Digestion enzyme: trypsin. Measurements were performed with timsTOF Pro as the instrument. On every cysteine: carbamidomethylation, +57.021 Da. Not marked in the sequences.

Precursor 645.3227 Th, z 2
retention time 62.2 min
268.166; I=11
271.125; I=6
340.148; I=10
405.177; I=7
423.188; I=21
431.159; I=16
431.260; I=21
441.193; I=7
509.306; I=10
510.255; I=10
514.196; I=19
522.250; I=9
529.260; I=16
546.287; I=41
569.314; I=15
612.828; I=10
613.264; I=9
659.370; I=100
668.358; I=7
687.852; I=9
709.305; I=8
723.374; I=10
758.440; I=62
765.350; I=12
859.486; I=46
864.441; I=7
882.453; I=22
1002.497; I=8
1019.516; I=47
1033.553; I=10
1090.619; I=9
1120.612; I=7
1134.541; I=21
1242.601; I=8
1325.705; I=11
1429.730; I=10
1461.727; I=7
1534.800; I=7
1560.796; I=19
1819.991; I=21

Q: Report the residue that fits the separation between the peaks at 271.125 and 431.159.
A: Here the gap is 160.034, a match for cysteine (C) with carbamidomethylation with its residue mass of 160.031.

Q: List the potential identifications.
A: (+42.01)-LDCTVIDGNLK (99%)

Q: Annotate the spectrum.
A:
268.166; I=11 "?"
271.125; I=6 "b(2)"
340.148; I=10 "?"
405.177; I=7 "?"
423.188; I=21 "?"
431.159; I=16 "b(3)"
431.260; I=21 "y(4)"
441.193; I=7 "?"
509.306; I=10 "?"
510.255; I=10 "?"
514.196; I=19 "b(4)-H2O"
522.250; I=9 "?"
529.260; I=16 "y(5)-NH3"
546.287; I=41 "y(5)"
569.314; I=15 "?"
612.828; I=10 "?"
613.264; I=9 "b(5)-H2O"
659.370; I=100 "y(6)"
668.358; I=7 "?"
687.852; I=9 "?"
709.305; I=8 "?"
723.374; I=10 "?"
758.440; I=62 "y(7)"
765.350; I=12 "?"
859.486; I=46 "y(8)"
864.441; I=7 "?"
882.453; I=22 "?"
1002.497; I=8 "y(9)-NH3"
1019.516; I=47 "y(9)"
1033.553; I=10 "?"
1090.619; I=9 "?"
1120.612; I=7 "?"
1134.541; I=21 "y(10)"
1242.601; I=8 "?"
1325.705; I=11 "?"
1429.730; I=10 "?"
1461.727; I=7 "?"
1534.800; I=7 "?"
1560.796; I=19 "?"
1819.991; I=21 "?"
Further peaks fit a co-eluting peptide: LPGLQVTSPDGAHTSVIIK (3+, m/z 645.03): b(3) 268.17, b(5) 509.31, y(13) 1325.71, b(15) 1461.73, b(16) 1560.80, y(18) 1819.99